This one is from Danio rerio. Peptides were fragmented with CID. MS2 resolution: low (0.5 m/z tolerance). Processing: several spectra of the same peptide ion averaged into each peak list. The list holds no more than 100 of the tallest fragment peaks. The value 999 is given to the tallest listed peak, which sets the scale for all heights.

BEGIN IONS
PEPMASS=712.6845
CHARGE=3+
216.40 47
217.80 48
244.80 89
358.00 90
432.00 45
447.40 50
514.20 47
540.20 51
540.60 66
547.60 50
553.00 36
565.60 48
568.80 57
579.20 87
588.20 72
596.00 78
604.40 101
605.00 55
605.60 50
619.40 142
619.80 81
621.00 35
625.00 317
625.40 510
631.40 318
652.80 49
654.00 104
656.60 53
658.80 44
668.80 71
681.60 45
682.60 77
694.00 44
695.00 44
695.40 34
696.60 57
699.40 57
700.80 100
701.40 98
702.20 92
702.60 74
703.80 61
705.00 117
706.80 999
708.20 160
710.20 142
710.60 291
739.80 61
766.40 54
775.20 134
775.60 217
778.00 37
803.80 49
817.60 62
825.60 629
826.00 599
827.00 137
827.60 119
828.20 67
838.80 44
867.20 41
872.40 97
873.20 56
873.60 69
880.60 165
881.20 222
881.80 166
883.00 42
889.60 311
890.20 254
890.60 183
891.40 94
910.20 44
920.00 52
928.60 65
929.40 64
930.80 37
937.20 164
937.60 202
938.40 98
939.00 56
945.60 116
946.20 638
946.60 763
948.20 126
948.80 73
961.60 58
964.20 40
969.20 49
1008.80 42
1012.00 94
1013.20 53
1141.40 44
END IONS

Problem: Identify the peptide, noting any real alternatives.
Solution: LMLQTENVQANAEDFKER
Estimated confidence: 99%

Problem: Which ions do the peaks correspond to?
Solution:
m/z 706.80: prec-H2O^3
m/z 946.60: y16^2
m/z 825.60: y14^2
m/z 631.40: y16^3
m/z 889.60: y15^2
m/z 775.60: y13^2
m/z 937.60: y16-H2O^2
m/z 654.00: y11^2
m/z 604.40: y10^2
m/z 1012.00: y17^2
m/z 579.20: y4

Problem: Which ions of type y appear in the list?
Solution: y4, y10, y11, y13, y14, y15, y16 and y17.

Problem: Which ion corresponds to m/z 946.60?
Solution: m/z 946.60 is assigned as y16^2, that is, the last 16 residues (LQTENVQANAEDFKER), charge 2+.

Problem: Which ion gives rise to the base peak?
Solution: Ion prec-H2O^3 is the peak at m/z 706.80: the whole peptide after loss of water.